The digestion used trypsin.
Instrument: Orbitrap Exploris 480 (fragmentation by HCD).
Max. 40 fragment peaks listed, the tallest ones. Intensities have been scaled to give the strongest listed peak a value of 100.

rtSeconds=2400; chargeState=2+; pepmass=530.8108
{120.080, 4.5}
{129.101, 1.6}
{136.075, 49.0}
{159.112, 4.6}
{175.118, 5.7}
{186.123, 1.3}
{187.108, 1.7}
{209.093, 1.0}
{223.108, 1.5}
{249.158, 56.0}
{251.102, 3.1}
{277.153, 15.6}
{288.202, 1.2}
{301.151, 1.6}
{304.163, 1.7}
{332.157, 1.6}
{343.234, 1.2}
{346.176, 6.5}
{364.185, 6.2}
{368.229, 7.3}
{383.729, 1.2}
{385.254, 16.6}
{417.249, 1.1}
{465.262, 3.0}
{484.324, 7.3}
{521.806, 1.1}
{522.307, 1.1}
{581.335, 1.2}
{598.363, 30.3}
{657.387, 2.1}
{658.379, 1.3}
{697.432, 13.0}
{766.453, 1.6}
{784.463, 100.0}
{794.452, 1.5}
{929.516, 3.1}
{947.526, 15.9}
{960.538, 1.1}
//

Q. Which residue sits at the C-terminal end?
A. That is arginine (R).

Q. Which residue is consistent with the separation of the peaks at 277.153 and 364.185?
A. Gap 87.032: serine (S), residue mass 87.032.

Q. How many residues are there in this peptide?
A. It has 9 residues.

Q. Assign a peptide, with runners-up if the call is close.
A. LYSVNVPLR
Assignment confidence: almost certain, 99%

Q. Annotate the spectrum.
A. immonium Y (136.075); int SV-CO (159.112); y1 (175.118); int SV (187.108); int YS-CO (223.108); a2 (249.158); int YS (251.102); b2 (277.153); y2 (288.202); int SVN (301.151); b3-H2O (346.176); b3 (364.185); y3-NH3 (368.229); y7-H2O^2 (383.729); y3 (385.254); y8-H2O^2 (465.262); y4 (484.324); prec-H2O^2 (521.806); prec-H2O^2 M+1 (522.307); y5-NH3 (581.335); y5 (598.363); y6 (697.432); y7-H2O (766.453); y7 (784.463); y8-H2O (929.516); y8 (947.526)